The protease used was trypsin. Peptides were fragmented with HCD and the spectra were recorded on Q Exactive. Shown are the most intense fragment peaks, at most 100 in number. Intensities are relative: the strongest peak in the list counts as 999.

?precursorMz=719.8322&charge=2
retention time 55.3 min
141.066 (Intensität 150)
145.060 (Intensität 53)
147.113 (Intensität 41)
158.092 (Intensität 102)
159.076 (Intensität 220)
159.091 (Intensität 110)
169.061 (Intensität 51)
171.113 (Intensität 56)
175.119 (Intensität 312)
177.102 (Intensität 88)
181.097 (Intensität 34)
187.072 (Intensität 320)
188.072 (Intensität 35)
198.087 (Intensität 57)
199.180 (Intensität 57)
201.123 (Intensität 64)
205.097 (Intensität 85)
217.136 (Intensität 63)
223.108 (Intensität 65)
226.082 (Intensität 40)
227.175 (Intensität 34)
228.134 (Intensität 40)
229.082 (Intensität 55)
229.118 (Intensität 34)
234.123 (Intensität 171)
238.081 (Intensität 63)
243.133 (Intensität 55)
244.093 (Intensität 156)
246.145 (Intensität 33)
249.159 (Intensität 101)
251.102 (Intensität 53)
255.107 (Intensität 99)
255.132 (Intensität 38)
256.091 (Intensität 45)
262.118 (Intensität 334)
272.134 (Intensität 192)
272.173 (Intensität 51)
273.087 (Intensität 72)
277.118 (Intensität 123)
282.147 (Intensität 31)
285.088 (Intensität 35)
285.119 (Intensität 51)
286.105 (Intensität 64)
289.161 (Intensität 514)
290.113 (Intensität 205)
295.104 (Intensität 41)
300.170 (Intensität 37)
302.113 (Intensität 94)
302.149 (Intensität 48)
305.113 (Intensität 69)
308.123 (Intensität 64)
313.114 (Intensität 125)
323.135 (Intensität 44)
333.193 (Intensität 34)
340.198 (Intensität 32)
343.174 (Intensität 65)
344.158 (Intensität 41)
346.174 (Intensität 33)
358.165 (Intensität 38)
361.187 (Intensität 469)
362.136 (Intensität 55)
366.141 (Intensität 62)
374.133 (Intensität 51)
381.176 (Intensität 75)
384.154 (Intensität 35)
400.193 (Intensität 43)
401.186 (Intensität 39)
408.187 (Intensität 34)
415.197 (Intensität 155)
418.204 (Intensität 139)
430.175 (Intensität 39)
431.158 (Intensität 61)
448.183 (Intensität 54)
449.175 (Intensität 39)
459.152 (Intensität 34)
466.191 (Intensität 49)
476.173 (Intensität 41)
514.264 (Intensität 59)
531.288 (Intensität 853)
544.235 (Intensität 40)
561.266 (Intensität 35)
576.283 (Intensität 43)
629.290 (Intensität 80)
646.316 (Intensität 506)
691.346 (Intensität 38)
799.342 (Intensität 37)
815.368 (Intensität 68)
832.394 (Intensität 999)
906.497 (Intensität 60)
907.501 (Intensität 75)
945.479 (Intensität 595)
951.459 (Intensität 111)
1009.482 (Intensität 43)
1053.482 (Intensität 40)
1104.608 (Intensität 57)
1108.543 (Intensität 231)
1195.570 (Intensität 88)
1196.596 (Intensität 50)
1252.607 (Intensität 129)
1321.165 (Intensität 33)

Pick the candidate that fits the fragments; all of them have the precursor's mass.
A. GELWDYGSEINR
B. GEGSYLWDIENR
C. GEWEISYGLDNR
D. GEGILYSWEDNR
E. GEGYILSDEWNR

B: GEGSYLWDIENR.

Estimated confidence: confident, 99%
Explained peaks:
| m/z | ion |
|---|---|
| 145.060 | internal GS |
| 158.092 | y1-NH3 |
| 159.076 | a2 |
| 159.091 | imm. W |
| 169.061 | b2-H2O |
| 175.119 | y1 |
| 187.072 | b2 |
| 201.123 | internal DI-CO |
| 223.108 | internal SY-CO |
| 226.082 | b3-H2O |
| 229.118 | internal DI |
| 243.133 | internal IE |
| 244.093 | b3 |
| 251.102 | internal SY |
| 272.134 | y2-NH3 |
| 289.161 | y2 |
| 290.113 | internal GSY-H2O |
| 300.170 | internal LW |
| 302.113 | internal WD |
| 308.123 | internal GSY |
| 313.114 | b4-H2O |
| 400.193 | y3-H2O |
| 408.187 | y6-NH3^2+ |
| 415.197 | internal LWD |
| 418.204 | y3 |
| 476.173 | b5-H2O |
| 514.264 | y4-NH3 |
| 531.288 | y4 |
| 629.290 | y5-NH3 |
| 646.316 | y5 |
| 815.368 | y6-NH3 |
| 832.394 | y6 |
| 945.479 | y7 |
| 1108.543 | y8 |
| 1195.570 | y9 |
| 1252.607 | y10 |